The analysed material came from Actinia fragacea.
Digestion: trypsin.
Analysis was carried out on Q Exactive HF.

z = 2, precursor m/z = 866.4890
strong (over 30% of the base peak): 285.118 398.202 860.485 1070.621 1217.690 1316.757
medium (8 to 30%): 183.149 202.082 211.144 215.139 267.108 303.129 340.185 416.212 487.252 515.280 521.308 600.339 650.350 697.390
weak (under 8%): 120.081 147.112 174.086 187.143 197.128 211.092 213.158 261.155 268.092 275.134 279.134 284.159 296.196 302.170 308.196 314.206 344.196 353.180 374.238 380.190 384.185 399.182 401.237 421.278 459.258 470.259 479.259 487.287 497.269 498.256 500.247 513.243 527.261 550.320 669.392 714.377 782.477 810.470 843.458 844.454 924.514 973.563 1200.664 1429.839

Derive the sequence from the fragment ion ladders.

A precursor at m/z 866.4890 with charge 2+ means a neutral mass of 1730.963 Da.

Start at 19.018 (water plus a proton) and follow the y series from the C-terminus:
y1 147.112: +128.094 = K
y2 261.155: +114.043 = N
y3 374.238: +113.083 = L/I
y4 521.308: +147.070 = F
y5 650.350: +129.042 = E
y7 860.485: +210.135 = possibly L/I + P
y8 973.563: +113.078 = L/I
y9 1070.621: +97.058 = P
y10 1217.690: +147.069 = F
y11 1316.757: +99.067 = V
y12 1429.839: +113.082 = L/I
From the end of the y ladder to the whole peptide (MH+): 302.13 = a gap that this step does not resolve

b series read N-terminus first; origin at a proton (1.007):
b2 202.082: +201.075 = possibly N + S
b3 303.129: +101.047 = T
b4 416.212: +113.083 = L/I
b5 515.280: +99.068 = V

Result: {201.075}TLVFPL{210.135}EFLNK, incomplete where a mass is shown. Leu and Ile weigh the same, so both are written L.

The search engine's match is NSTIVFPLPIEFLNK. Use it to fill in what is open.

NS accounts for the 201.075 gap (calc. 201.075).
PI accounts for the 210.135 gap (calc. 210.137).
Peptide mass: 1730.961 Da (calculated).

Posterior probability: 99%
Explained peaks:
immonium F: 120.081
y1: 147.112
a2: 174.086
int. PL-28: 183.149
int. TI-28: 187.143
int. TI-18: 197.128
b2: 202.082
int. PL: 211.144
int. IV: 213.158
int. TI: 215.139
y2: 261.155
a3: 275.134
int. STI-18: 284.159
b3-18: 285.118
int. TIV-18: 296.196
int. STI: 302.170
b3: 303.129
int. PLP: 308.196
int. TIV: 314.206
int. PIE: 340.185
int. VFP: 344.196
y3: 374.238
b4-18: 398.202
b4-17: 399.182
int. STIV: 401.237
b4: 416.212
int. PLPI: 421.278
int. PIEF: 487.252
y8(2+): 487.287
b5-18: 497.269
b5-17: 498.256
b5: 515.280
y4: 521.308
int. PLPIE: 550.320
y10-18(2+): 600.339
y5: 650.350
int. PLPIEF: 697.390
int. PIEFLN: 714.377
y7-17: 843.458
y7: 860.485
y8: 973.563
y9: 1070.621
y10-17: 1200.664
y10: 1217.690
y11: 1316.757
y12: 1429.839